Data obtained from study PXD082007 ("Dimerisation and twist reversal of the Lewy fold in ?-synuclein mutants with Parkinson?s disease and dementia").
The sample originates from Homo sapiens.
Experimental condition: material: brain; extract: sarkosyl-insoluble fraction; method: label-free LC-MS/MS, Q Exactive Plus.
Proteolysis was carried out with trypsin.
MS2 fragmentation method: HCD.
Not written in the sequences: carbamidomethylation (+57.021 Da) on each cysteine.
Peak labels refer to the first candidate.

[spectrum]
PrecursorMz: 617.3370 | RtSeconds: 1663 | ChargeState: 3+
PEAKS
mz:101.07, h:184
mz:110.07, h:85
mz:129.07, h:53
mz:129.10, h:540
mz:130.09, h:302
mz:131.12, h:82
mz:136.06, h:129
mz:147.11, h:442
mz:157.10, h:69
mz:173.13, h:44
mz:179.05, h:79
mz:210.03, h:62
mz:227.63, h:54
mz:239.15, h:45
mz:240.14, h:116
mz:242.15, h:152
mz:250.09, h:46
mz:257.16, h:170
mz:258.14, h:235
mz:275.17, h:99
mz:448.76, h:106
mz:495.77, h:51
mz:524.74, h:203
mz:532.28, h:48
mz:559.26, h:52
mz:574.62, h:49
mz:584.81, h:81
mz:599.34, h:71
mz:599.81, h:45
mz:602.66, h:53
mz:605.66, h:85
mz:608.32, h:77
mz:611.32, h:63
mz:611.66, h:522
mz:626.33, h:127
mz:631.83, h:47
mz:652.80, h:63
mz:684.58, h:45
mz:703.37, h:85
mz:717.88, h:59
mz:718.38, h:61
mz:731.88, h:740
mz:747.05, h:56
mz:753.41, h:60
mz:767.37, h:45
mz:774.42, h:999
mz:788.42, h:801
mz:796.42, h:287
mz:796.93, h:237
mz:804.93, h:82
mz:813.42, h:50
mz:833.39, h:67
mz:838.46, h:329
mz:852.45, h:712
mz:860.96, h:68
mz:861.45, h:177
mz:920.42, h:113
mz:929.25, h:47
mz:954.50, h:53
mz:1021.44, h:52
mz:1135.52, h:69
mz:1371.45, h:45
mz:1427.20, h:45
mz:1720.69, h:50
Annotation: 101.07 [Imm-Q], 129.10 [y_1-H2O], 130.09 [y_1-NH3], 147.11 [y_1], 242.15 [b_2], 257.16 [y_2-H2O], 258.14 [y_2-NH3], 275.17 [y_2], 448.76 [b_8^2+], 599.34 [y_6], 611.32 [prec-H2O^3+], 611.66 [prec-NH3^3+], 626.33 [b_13^2+], 703.37 [b_15^2+], 731.88 [b_16^2+], 788.42 [b_17^2+], 796.42 [y_17-NH3^2+], 804.93 [y_17^2+], 852.45 [b_18^2+], 954.50 [y_11]
Matches: {"LQSPSRARGPGGSPGGLQK": 0.90}
Mods: none
Elemental formula: C77H132N28O25
Error: -1.4 ppm
Intensity explained: 57%
Bond coverage: 7 of 18
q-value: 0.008
Source protein: Protein phosphatase 1 regulatory subunit 14A (PPP1R14A, Q96A00)
Location: 14-32
Order taken from the database: L1-Q2, S3-R8, G9-S13, P14-G15